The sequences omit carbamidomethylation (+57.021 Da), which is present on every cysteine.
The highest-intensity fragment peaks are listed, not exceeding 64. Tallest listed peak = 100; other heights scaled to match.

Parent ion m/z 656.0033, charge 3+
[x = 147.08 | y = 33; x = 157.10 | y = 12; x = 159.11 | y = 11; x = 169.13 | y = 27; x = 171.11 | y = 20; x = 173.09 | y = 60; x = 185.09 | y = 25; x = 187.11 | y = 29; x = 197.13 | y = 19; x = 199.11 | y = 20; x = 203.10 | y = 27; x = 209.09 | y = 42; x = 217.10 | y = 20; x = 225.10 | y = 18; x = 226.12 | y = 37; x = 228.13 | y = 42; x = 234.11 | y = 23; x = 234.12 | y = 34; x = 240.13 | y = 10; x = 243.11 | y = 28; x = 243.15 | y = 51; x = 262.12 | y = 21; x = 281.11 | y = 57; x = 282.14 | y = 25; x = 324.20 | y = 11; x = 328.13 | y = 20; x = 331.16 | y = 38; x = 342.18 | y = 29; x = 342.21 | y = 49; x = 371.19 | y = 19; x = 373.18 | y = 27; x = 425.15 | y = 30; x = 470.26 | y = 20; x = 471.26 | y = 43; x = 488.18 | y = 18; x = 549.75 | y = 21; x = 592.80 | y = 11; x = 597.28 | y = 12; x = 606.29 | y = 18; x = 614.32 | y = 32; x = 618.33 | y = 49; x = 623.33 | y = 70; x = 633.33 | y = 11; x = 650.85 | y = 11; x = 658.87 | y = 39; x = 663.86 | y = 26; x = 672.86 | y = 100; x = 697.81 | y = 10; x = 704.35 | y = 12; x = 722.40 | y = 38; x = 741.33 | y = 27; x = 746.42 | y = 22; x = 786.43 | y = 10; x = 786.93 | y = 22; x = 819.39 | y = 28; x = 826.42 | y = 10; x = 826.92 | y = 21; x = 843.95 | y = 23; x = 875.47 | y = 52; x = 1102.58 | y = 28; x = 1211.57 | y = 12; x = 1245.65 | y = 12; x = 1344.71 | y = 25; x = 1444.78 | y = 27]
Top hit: NKVEFKEPTTAVVQNFD, very high
Modifications: none; Monoisotopic mass: 1964.9844 Da; Matched intensity: 42%; Backbone bonds with an ion: 11 of 16; Source protein: Malonyl CoA-acyl carrier protein transacylase (fabD, A0AAI8FSB1); Location: 217-233; Taxon: Francisella tularensis
Fragment matches: 226.12 b2-NH3, 243.15 b2, 281.11 y2, 324.20 b3-H2O, 342.18 internal VQN, 342.21 b3, 371.19 internal PTTA, 470.26 internal PTTAV, 471.26 b4, 614.32 b11-H2O++, 618.33 b5, 623.33 b11++, 663.86 b12-H2O++, 672.86 b12++, 722.40 b13++, 746.42 b6, 786.43 b14++, 875.47 b7, 1245.65 b11, 1344.71 b12

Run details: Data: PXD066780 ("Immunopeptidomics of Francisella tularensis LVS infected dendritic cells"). Measurement was carried out with no protease digestion. Source instrument: Q Exactive.